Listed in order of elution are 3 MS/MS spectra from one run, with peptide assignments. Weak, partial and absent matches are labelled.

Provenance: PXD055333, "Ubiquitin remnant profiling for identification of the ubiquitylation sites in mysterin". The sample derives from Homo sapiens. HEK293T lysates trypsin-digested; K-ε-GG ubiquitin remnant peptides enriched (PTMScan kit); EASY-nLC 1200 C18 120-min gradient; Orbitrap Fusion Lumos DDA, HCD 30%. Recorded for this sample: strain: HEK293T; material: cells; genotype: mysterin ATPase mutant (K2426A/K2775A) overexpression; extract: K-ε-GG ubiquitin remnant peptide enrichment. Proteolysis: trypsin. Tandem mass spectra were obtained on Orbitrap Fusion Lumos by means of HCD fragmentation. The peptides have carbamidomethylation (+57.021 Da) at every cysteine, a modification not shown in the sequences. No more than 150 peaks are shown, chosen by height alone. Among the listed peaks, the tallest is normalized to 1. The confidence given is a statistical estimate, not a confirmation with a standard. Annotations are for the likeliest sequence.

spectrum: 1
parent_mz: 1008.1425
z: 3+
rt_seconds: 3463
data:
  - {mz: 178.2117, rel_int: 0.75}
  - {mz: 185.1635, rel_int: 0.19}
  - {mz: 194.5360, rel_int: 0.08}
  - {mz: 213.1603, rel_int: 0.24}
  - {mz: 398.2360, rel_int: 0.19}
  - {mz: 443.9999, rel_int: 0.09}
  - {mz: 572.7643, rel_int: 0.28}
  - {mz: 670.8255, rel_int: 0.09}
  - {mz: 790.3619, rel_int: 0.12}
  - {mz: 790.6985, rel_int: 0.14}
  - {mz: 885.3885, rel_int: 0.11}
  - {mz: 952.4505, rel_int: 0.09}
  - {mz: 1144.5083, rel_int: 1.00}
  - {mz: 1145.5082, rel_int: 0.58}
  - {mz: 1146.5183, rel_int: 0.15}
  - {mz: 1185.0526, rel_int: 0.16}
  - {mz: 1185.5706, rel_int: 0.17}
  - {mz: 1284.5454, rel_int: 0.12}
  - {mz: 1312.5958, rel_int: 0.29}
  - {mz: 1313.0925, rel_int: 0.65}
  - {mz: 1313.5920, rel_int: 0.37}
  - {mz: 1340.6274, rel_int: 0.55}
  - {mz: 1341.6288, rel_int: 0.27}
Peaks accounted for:
790.3619,y6
1144.5083,y9
572.7643,y9++
1340.6274,y11
670.8255,y11++
1312.5958,y21++
213.1603,b2
398.2360,b4
185.1635,a2
1145.5082,y9 iso1
1146.5183,y9 iso2
1313.0925,y21++ iso1
1313.5920,y21++ iso2
1341.6288,y11 iso1
Best hit: VIANPPK(gg)AEEEQTCPVPQEEEEEVR selected as M+1 (toss-up)

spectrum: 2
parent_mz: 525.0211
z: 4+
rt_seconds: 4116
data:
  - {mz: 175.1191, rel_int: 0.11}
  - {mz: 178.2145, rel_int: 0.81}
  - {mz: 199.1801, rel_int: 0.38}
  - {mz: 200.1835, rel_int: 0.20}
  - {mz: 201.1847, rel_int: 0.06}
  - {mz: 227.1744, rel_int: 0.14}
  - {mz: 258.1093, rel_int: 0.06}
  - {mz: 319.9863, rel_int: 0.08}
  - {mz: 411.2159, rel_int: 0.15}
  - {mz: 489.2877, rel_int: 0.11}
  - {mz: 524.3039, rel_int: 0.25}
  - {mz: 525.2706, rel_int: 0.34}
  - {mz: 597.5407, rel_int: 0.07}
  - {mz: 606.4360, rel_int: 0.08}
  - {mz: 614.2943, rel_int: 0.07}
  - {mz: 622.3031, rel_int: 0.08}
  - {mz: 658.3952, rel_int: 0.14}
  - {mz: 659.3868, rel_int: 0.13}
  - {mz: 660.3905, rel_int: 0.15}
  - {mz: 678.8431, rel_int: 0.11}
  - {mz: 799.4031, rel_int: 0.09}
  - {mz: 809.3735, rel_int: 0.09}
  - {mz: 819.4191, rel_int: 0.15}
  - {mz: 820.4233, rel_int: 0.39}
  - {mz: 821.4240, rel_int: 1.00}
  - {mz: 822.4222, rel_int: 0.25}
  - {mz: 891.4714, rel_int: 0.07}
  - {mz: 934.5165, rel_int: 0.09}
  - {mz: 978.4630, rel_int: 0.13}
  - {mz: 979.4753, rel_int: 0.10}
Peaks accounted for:
175.1191,y1
659.3868,y4
891.4714,y6
678.8431,y10++
799.4031,y13++
258.1093,b3
660.3905,y4 iso1
Best hit: ADALQGALEQAHMTLK(gg)ER selected as M+1 (very likely)
Modifications: a diglycine remnant of ubiquitin on K16
Elemental formula: C87H146N28O30S
Theoretical neutral mass: 2095.0480 Da
From protein: Centrosome-associated protein CEP250 (CEP250, Q9BV73)
Taxon: Homo sapiens

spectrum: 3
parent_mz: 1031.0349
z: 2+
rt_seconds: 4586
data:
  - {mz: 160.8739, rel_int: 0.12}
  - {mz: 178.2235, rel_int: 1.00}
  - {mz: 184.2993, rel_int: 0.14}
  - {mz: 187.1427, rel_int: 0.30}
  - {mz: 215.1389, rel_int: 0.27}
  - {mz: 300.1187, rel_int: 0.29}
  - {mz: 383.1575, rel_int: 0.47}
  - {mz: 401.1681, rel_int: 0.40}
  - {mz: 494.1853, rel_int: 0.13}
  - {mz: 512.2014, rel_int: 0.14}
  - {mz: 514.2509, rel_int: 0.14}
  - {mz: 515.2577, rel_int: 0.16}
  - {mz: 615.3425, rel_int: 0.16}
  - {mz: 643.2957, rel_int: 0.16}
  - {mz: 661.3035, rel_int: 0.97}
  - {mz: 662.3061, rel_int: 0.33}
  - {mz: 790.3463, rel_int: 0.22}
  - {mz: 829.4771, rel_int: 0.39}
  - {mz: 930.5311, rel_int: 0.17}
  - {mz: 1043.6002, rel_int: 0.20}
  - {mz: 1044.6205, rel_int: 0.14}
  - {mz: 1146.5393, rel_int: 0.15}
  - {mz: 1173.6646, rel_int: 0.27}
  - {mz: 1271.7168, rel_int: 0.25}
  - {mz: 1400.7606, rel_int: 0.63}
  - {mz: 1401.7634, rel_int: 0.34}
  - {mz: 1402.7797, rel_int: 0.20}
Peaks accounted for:
661.3035,y6
790.3463,y7
215.1389,b2
615.3425,b5
829.4771,b7
930.5311,b8
1043.6002,b9
1271.7168,b11
1400.7606,b12
643.2957,y6-H2O
187.1427,a2
300.1187,internal-PSD
401.1681,internal-PSDT
514.2509,internal-PSDTI
662.3061,y6 iso1
1401.7634,b12 iso1
Best hit: TLTGK(gg)TITLEVEPSDTIE (very likely)
Modifications: a diglycine remnant of ubiquitin on K5
Elemental formula: C88H149N21O35
Theoretical neutral mass: 2060.0525 Da
Termini: one end was not made by the enzyme